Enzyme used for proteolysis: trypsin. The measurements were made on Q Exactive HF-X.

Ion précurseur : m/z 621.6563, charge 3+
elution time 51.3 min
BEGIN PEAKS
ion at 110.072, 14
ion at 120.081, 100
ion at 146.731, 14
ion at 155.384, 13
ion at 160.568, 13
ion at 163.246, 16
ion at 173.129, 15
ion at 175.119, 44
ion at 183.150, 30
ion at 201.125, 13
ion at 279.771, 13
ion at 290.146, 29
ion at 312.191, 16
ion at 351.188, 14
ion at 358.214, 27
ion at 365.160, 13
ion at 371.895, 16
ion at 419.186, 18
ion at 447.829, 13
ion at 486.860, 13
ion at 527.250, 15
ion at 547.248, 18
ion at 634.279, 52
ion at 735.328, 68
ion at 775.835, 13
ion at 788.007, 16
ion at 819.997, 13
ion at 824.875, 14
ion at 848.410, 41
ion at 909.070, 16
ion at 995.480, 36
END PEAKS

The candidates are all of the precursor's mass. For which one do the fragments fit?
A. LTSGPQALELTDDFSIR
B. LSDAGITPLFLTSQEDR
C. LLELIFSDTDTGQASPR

B - LSDAGITPLFLTSQEDR. For the b and y ions, the match counts are 1 for A, 9 for B and 1 for C.

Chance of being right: 0.99
Annotated peaks:
120.08,Imm-F
173.13,a2
175.12,y1
201.13,b2
290.15,y2
312.19,int(ITP)
358.21,int(PLF)
419.19,y3
547.25,y4
634.28,y5
735.33,y6
848.41,y7
995.48,y8